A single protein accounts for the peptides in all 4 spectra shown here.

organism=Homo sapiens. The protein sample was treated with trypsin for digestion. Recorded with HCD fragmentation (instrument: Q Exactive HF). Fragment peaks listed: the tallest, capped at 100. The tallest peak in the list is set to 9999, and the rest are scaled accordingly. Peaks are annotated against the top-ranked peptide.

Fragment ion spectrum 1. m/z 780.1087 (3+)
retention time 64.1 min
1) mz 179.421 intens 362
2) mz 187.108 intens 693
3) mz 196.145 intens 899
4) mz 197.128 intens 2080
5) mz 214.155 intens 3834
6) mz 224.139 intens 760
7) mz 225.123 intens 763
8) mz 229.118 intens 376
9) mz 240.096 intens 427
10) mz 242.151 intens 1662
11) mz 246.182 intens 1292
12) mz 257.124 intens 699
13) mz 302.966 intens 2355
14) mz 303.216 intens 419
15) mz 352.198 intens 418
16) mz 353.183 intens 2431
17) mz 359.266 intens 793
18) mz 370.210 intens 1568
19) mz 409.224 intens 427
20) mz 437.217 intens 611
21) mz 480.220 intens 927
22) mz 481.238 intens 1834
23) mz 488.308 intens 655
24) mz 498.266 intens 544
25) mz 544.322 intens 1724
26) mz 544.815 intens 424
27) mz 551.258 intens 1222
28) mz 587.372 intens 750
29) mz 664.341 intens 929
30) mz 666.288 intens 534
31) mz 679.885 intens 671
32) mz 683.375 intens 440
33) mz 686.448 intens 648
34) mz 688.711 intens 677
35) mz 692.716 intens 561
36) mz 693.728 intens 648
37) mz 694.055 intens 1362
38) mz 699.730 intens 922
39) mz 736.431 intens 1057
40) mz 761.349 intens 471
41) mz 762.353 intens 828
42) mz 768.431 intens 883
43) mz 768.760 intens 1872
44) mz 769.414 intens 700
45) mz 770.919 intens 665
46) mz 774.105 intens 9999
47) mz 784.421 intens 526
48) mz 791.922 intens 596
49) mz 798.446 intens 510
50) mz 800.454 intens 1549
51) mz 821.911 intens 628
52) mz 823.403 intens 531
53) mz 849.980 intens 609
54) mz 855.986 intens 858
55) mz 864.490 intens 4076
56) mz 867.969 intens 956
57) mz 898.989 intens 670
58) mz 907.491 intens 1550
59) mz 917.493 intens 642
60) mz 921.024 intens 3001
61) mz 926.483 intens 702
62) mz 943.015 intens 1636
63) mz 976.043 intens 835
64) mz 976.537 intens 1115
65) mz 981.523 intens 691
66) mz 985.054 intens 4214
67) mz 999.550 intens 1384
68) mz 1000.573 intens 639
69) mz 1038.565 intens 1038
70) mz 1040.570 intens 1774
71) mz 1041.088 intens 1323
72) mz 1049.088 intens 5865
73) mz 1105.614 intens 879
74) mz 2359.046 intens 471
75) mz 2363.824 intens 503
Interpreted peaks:
- y2 +VK, 246.182
- y3 +I, 359.266
- y4 +E, 488.308
- y5 +V, 587.372
- y6 +V, 686.448
- y10++, 544.322
- y12++ +RD, 679.885
- y13++ +L, 736.431
- y14++ +Q, 800.454
- y15++ +Q, 864.490
- y16++ +L, 921.024
- y17++ +Q, 985.054
- y18++ +Q, 1049.088
- y18+++, 699.730
- y19++ +L, 1105.614
- b2 +QL, 242.151
- b3 +Q, 370.210
- b4 +Q, 498.266
- y15-NH3++, 855.986
- y17-H2O++, 976.043
- y17-NH3++, 976.537
- y18-NH3++, 1040.570
- b2-H2O, 224.139
- b2-NH3, 225.123
- b3-H2O, 352.198
- b3-NH3, 353.183
- b4-NH3, 481.238
- b15-NH3++, 867.969
- b16-NH3++, 917.493
- b17-H2O++, 981.523
- b18-NH3++, 1038.565
- a2, 214.155
- prec-H2O+++, 774.105
- VE internal, 229.118
- QQ internal, 257.124
Assignment: QLQQLQQLRDSGEKVVEIVK (99%)

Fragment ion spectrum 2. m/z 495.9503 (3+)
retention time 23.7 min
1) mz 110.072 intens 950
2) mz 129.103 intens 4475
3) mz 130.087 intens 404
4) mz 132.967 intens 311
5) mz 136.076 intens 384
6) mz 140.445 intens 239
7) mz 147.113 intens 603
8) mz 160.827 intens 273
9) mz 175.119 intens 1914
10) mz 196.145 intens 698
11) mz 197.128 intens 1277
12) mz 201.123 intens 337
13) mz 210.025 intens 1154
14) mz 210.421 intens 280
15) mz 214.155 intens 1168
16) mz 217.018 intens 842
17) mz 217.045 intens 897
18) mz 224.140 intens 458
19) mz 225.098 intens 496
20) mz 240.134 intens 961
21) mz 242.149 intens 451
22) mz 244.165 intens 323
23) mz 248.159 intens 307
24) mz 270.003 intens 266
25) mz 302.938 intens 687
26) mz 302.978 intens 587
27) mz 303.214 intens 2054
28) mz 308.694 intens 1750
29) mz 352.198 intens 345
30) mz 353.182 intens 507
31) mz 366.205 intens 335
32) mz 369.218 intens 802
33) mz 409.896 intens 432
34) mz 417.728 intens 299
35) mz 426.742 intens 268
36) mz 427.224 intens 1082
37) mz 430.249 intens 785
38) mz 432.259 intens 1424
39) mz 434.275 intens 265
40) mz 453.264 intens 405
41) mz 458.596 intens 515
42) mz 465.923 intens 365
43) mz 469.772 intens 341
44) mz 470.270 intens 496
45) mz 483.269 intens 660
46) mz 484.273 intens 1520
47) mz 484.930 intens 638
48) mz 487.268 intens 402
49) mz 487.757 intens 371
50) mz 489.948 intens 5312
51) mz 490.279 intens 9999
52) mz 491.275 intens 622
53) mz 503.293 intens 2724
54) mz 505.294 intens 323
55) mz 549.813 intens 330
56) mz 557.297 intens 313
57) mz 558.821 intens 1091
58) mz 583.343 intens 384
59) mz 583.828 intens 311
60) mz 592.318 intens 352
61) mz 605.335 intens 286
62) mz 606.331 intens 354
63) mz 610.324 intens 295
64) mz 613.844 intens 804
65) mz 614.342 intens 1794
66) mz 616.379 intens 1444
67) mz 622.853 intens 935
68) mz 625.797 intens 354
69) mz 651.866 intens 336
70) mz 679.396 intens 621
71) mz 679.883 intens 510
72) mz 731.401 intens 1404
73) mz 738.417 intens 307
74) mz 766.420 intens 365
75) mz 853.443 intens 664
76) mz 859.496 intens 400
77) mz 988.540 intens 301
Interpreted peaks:
- y1 +R, 175.119
- y2 +K, 303.214
- y3 +E, 432.259
- y4 +A, 503.293
- y5 +L, 616.379
- y5++, 308.694
- y6 +D, 731.401
- y6++, 366.205
- y7 +K, 859.496
- y7++, 430.249
- y8 +E, 988.540
- y9++ +K, 558.821
- y10++ +Q, 622.853
- y11++ +L, 679.396
- y11+++, 453.264
- b2 +QL, 242.149
- b10++, 592.318
- y9-H2O++, 549.813
- y10-H2O++, 613.844
- y10-NH3++, 614.342
- b2-H2O, 224.140
- b3-H2O, 352.198
- b3-NH3, 353.182
- b5-NH3, 610.324
- b6-NH3, 738.417
- b6-H2O++, 369.218
- b7-NH3, 853.443
- b7-NH3++, 427.224
- b8-H2O++, 483.269
- a2, 214.155
- prec-H2O+++, 489.948
- prec-NH3+++, 490.279
Assignment: QLQKEKDLAEKR (99%)

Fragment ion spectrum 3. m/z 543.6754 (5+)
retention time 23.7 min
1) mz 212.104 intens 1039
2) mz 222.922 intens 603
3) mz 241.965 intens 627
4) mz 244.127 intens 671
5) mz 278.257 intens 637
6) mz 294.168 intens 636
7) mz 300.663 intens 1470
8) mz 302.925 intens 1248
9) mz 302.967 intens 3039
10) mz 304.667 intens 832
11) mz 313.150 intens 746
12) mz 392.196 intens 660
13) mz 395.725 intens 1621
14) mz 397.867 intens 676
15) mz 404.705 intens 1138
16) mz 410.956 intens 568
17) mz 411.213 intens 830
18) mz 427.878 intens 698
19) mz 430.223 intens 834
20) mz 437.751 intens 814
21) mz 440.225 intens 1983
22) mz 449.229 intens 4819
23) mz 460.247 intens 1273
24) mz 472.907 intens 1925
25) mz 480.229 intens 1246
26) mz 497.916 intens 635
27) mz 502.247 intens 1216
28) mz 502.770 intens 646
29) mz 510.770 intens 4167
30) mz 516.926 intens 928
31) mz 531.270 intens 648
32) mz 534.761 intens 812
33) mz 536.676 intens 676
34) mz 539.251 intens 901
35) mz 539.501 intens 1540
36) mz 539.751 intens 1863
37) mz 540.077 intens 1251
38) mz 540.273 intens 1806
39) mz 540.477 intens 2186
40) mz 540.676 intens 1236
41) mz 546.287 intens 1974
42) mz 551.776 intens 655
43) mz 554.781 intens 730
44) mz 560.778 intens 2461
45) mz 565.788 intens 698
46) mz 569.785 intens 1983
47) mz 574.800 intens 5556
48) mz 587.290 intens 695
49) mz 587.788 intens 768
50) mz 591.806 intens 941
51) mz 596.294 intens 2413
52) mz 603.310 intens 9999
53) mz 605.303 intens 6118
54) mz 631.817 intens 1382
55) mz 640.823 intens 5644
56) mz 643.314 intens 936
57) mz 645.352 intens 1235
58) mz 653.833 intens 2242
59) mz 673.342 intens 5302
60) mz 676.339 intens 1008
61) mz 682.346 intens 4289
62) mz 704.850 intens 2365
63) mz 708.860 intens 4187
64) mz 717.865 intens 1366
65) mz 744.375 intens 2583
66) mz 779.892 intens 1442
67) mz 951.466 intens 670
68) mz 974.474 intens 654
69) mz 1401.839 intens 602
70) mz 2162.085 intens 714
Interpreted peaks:
- y6++, 395.725
- y7++ +E, 460.247
- y8++ +T, 510.770
- y9++ +A, 546.287
- y10++ +G, 574.800
- y11++ +G, 603.310
- y12++ +T, 653.833
- y13++ +G, 682.346
- y14++ +A, 717.865
- b2 +HR, 294.168
- b4 +GE, 480.229
- b5++ +K, 304.667
- b7++ +EA, 404.705
- b8++ +A, 440.225
- b11++ +GTT, 569.785
- b12++ +A, 605.303
- b13++ +A, 640.823
- b14++ +A, 676.339
- b15++ +G, 704.850
- y5-NH3, 645.352
- y10-H2O++, 565.788
- y13-H2O++, 673.342
- y14-H2O++, 708.860
- y15-H2O++, 744.375
- y16-H2O++, 779.892
- b11-H2O++, 560.778
- b12-H2O++, 596.294
- b13-H2O++, 631.817
- prec-H2O^5, 540.077
- prec-NH3^5, 540.273
- TAA internal, 244.127
- prec-NH3^5 13C, 540.477
- prec-NH3^5 13C2, 540.676
Assignment: HRGEKEAAGTTAAAGTGGATEQPPRHR (99%)

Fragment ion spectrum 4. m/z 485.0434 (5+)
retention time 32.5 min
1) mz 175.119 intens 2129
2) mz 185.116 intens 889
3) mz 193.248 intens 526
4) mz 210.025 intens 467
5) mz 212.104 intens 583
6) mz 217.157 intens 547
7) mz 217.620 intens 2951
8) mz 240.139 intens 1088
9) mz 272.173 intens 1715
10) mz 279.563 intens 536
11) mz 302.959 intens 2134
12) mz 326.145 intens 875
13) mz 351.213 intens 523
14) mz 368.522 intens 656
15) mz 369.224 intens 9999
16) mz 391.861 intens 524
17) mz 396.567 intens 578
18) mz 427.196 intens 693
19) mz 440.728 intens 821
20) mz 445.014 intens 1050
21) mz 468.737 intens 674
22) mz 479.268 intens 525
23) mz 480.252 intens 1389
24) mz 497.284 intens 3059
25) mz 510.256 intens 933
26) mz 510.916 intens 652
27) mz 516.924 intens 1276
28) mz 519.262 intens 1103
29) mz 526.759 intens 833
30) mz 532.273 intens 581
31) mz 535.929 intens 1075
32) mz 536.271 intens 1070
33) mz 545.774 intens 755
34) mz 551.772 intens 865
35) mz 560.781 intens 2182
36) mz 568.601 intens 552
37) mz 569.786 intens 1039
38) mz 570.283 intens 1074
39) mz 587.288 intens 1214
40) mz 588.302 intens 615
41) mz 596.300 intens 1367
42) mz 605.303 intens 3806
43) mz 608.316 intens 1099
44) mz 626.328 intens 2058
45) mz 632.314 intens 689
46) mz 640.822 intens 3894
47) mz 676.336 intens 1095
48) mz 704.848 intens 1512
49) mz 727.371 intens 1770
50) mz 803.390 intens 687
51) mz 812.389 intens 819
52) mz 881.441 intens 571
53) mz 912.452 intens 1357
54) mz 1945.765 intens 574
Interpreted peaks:
- y1 +R, 175.119
- y2 +P, 272.173
- y3 +P, 369.224
- y3++, 185.116
- y4 +Q, 497.284
- y5 +E, 626.328
- y6 +T, 727.371
- y9 +GGA, 912.452
- b5, 608.316
- b9++, 468.737
- b10++ +T, 519.262
- b11++ +T, 569.786
- b12++ +A, 605.303
- b13++ +A, 640.822
- b14++ +A, 676.336
- b15++ +G, 704.848
- b18++ +TGG, 812.389
- y3-H2O, 351.213
- y4-NH3, 480.252
- y11-H2O++, 526.759
- b10-H2O++, 510.256
- b11-H2O++, 560.781
- b12-H2O++, 596.300
- b13-NH3++, 632.314
- b18-H2O++, 803.390
- b11++ 13C, 570.283
Assignment: HRGEKEAAGTTAAAGTGGATEQPPR (99%)

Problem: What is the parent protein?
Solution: U4/U6.U5 tri-snRNP-associated protein 1 (SART1, O43290).

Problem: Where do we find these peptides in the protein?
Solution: HRGEKEAAGTTAAAGTGGATEQPPR (7-31), HRGEKEAAGTTAAAGTGGATEQPPRHR (7-33), QLQKEKDLAEKR (209-220), QLQQLQQLRDSGEKVVEIVK (511-530).

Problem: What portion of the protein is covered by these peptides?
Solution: Out of 800 residues, 59; that is 7%.